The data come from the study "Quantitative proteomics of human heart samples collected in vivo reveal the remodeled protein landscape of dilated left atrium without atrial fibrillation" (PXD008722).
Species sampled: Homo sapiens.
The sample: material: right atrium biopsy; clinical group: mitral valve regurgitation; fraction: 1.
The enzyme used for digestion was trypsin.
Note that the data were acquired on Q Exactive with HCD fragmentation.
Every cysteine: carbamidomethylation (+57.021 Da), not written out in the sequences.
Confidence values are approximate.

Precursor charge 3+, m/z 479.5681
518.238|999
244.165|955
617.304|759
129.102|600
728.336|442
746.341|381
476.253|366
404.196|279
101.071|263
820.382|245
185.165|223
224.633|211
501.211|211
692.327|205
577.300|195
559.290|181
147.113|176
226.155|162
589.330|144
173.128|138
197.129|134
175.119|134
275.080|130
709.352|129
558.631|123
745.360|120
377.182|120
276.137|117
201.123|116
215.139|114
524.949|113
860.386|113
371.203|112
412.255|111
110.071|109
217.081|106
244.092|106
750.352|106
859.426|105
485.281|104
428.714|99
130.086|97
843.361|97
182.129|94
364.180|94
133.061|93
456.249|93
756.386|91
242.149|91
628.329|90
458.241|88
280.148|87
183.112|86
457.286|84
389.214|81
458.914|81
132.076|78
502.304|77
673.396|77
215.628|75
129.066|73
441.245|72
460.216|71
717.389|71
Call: KM[Oxidation]TVTDQVNCPK
Estimated probability: 99%
Elemental formula: C58H101N17O21S2 | Bond coverage: 10 of 11 | Protein: Apolipoprotein D (APOD, P05090) | Position in protein: 176-187 | Organism: Homo sapiens | Order taken from the database: K1-M2
Peak annotations:
518.238 → y4
244.165 → y2
617.304 → y5
129.102 → y1-H2O
728.336 → y6-NH3
476.253 → b4
404.196 → y3
101.071 → immonium Q
820.382 → b7
501.211 → y4-NH3
692.327 → b6
577.300 → b5
559.290 → b5-H2O
147.113 → y1
226.155 → y2-H2O
173.128 → int(TV-CO)
275.080 → int(NC)
745.360 → y6
377.182 → b3
276.137 → b2
201.123 → int(TV)
860.386 → y7
412.255 → b4-CH4SO
217.081 → int(TD)
244.092 → int(DQ)
130.086 → y1-NH3
843.361 → y7-NH3
756.386 → b7-CH4SO
628.329 → b6-CH4SO
458.241 → b4-H2O
280.148 → b5-H2O++
183.112 → int(TV-H2O)